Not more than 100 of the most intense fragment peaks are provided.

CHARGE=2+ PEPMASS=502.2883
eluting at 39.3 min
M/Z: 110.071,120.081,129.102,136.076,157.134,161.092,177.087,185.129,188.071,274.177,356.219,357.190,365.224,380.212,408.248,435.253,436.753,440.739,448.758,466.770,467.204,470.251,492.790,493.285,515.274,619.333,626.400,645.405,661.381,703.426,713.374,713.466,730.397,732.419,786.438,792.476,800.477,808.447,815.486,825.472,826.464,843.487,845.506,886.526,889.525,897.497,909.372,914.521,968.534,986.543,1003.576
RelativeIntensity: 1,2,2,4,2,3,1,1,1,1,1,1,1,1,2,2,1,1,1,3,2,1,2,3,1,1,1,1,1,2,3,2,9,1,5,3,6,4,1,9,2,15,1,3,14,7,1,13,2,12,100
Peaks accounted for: 1003.58 precursor, 843.49 b7, 889.53 y8, 914.52 b8, 730.40 b6, 825.47 b7-H2O, 897.50 b8-NH3, 493.29 precursor-H2O++, 886.53 a8, 161.09 y2, 792.48 y7, 713.37 b6-NH3, 120.08 F immonium, 826.46 b7-NH3, 274.18 y3, 436.75 y8-NH3++, 645.41 y6, 815.49 a7, 448.76 b8-H2O++, 357.19 b6-NH3++, 515.27 b4
Top hit: NPFRSKLAA - secure
Modifications: none; Error: +1.0 ppm; Bonds covered: 7 of 8; Neutral mass: 1002.562 Da

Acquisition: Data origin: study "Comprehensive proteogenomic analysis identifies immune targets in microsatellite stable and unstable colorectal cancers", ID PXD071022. Species of origin: Homo sapiens. The sample: material: primary tumor tissue (colon); clinical group: colorectal adenocarcinoma; extract: HLA class I peptides (W6/32 immunoprecipitation). Protease treatment was omitted before the peptides were measured. Measured on Orbitrap Ascend.